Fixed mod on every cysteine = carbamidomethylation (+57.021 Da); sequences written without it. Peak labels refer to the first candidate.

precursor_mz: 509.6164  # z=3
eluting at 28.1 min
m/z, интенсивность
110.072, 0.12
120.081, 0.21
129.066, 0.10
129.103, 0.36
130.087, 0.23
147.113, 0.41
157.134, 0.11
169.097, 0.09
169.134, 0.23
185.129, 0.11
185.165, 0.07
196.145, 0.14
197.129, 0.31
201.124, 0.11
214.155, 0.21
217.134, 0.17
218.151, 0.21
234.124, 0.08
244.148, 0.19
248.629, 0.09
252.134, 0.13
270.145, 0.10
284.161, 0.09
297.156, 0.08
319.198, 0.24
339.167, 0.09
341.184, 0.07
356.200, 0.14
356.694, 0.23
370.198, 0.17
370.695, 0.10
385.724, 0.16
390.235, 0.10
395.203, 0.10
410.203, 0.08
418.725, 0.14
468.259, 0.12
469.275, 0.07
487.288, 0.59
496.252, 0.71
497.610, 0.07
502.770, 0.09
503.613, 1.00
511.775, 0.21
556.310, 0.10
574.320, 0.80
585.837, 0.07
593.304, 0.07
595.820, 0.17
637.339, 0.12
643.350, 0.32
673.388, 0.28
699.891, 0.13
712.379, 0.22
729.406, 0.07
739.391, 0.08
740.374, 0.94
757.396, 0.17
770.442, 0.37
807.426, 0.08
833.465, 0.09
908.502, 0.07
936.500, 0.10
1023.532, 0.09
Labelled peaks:
- 147.113: y1 +K
- 218.151: y2 +A
- 319.198: y3 +T
- 390.235: y4 +A
- 487.288: y5 +P
- 244.148: y5++
- 574.320: y6 +S
- 673.388: y7 +V
- 770.442: y8 +P
- 385.724: y8++
- 585.837: y11++ +RPF
- 643.350: y12++ +D
- 699.891: y13++ +I
- 757.396: b6
- 129.103: y1-H2O
- 130.087: y1-NH3
- 201.124: y2-NH3
- 469.275: y5-H2O
- 556.310: y6-H2O
- 339.167: b3-H2O
- 496.252: b4-NH3
- 248.629: b4-NH3++
- 593.304: b5-NH3
- 297.156: b5-NH3++
- 739.391: b6-H2O
- 740.374: b6-NH3
- 370.198: b6-H2O++
- 370.695: b6-NH3++
- 418.725: b7-H2O++
- 936.500: b8-NH3
- 468.259: b8-H2O++
- 1023.532: b9-NH3
- 511.775: b9-H2O++
- 595.820: b11-H2O++
- 214.155: a2
- 729.406: a6
- 503.613: prec-H2O+++
- 169.097: PA internal
- 169.134: PV-CO internal
- 197.129: PV internal
- 252.134: PAT-H2O internal
- 270.145: PAT internal
- 284.161: PVS internal
- 341.184: PATA internal
- 120.081: Imm-F
Suggested sequence: QIDRPFPVSPATAK, 99%
Modified residues: none
Elemental formula: C69H111N19O20
Monoisotopic mass: 1525.8253 Da
Explained intensity: 83%
Neutral mass: 1525.827 Da
Order not fixed by the main ion series: R4-F6

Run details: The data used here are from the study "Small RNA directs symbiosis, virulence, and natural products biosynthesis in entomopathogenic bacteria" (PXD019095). Sampled organism(s): Photorhabdus laumondii. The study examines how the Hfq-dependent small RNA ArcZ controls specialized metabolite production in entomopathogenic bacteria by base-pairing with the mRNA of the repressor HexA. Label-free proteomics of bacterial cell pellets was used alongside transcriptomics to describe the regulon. The digesting enzyme was trypsin. The instrument was Q Exactive.